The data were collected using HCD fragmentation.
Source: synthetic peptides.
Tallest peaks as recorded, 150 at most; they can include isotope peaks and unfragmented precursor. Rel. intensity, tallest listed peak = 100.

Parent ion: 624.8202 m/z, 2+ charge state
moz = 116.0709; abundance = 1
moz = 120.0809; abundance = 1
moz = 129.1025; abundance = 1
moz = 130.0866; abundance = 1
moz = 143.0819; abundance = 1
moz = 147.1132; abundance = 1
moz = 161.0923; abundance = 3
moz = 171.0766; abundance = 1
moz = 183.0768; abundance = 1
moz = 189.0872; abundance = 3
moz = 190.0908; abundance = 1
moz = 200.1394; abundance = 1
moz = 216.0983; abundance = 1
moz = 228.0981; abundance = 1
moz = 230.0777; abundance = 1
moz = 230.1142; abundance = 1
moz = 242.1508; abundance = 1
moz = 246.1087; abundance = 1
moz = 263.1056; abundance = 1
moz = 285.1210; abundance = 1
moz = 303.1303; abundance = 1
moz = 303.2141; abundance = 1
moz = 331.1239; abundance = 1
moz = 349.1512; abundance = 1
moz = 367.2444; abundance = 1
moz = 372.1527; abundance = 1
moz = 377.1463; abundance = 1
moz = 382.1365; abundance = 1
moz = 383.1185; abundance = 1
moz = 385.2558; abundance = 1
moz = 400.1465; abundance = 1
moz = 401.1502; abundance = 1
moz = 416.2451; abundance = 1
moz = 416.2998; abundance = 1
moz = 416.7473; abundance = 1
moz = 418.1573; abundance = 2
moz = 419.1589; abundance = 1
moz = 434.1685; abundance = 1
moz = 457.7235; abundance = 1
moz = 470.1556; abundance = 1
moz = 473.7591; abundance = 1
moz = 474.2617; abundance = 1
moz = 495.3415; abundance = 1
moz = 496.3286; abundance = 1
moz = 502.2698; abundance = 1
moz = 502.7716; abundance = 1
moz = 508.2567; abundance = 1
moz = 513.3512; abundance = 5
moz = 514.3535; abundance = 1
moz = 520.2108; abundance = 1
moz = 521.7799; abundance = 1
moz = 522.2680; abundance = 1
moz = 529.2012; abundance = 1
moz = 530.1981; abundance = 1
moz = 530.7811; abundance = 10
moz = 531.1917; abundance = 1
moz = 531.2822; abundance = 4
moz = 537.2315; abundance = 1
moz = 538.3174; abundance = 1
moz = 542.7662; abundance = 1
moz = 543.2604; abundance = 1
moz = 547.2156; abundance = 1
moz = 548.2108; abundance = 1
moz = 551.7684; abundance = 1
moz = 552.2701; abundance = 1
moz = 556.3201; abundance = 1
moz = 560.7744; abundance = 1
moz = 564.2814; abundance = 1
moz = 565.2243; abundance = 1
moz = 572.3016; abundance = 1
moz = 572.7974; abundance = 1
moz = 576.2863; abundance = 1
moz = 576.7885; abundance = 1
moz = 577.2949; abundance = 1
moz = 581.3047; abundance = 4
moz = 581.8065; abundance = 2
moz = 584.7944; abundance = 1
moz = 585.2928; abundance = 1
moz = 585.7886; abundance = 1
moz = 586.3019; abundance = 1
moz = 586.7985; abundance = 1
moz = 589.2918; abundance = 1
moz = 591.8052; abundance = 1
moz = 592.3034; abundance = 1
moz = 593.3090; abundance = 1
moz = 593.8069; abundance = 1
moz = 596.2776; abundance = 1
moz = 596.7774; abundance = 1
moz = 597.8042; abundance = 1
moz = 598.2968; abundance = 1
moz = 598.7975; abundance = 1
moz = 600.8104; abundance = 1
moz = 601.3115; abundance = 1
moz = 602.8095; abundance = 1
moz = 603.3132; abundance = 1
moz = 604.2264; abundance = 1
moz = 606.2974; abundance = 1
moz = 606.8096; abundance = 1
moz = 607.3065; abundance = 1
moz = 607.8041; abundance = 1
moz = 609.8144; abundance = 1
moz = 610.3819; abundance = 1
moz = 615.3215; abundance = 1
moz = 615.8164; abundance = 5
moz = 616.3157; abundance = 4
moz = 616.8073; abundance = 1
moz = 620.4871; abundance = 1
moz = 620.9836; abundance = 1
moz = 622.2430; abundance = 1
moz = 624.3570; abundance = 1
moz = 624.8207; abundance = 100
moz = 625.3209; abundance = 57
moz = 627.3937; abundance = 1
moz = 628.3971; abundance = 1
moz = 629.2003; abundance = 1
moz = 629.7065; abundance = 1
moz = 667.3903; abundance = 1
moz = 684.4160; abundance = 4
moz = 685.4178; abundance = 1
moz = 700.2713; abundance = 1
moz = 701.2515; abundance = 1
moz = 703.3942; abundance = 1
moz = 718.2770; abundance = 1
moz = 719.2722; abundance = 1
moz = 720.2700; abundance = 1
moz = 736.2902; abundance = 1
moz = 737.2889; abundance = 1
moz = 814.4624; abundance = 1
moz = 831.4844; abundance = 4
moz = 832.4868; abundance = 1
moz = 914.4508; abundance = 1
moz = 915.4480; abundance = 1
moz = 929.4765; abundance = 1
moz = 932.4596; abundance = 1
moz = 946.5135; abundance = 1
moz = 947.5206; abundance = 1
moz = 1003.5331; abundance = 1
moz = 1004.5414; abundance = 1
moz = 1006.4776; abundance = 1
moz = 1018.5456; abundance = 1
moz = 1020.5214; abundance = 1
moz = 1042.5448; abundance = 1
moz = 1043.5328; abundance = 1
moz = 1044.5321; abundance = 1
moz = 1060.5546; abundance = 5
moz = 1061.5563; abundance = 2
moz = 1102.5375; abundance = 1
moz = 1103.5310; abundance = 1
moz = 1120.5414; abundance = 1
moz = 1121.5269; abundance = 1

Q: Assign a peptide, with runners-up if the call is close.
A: STGGDFGNPLRK (secure, 99%)

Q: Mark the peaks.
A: 120.08 immonium F, 129.10 y1-H2O, 130.09 y1-NH3, 147.11 y1, 161.09 a2, 171.08 b2-H2O, 189.09 b2, 190.09 b2 isotope, 216.10 internal TGG, 228.10 b3-H2O, 230.08 internal GGD, 246.11 b3, 285.12 b4-H2O, 303.13 b4, 303.21 y2, 331.12 internal TGGD, 367.24 internal PLR, 377.15 internal GGDF, 400.15 b5-H2O, 401.15 b5-H2O isotope, 416.25 y7²⁺, 416.30 y3, 416.75 y7²⁺ isotope, 418.16 b5, 419.16 b5 isotope, 434.17 internal DFGN, 473.76 y8²⁺, 474.26 y8²⁺ isotope, 495.34 y4-H2O, 496.33 y4-NH3, 502.27 y9²⁺, 502.77 y9²⁺ isotope, 513.35 y4, 514.35 y4 isotope, 521.78 y10-H2O²⁺, 522.27 y10-NH3²⁺, 530.78 y10²⁺, 531.28 y10²⁺ isotope, 537.23 a6, 542.77 b11-H2O²⁺, 543.26 b11-NH3²⁺, 547.22 b6-H2O, 551.77 b11²⁺, 552.27 b11²⁺ isotope, 565.22 b6, 572.30 y11-H2O²⁺, 581.30 y11²⁺, 581.81 y11²⁺ isotope, 615.82 precursor-H2O²⁺, 616.32 precursor-H2O²⁺ isotope, 622.24 b7, 624.82 precursor²⁺, 625.32 precursor²⁺ isotope, 627.39 y5, 628.40 y5 isotope, 667.39 y6-NH3, 684.42 y6, 685.42 y6 isotope, 718.28 b8-H2O, 736.29 b8, 737.29 b8 isotope, 814.46 y7-NH3, 831.48 y7, 832.49 y7 isotope, 929.48 y8-NH3, 946.51 y8, 947.52 y8 isotope, 1003.53 y9, 1004.54 y9 isotope, 1042.54 y10-H2O, 1043.53 y10-NH3, 1044.53 y10-NH3 isotope, 1060.55 y10, 1061.56 y10 isotope, 1102.54 b11, 1103.53 b11 isotope

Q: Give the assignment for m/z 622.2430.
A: m/z 622.2430 represents b7, namely the first 7 residues (STGGDFG), charge 1+.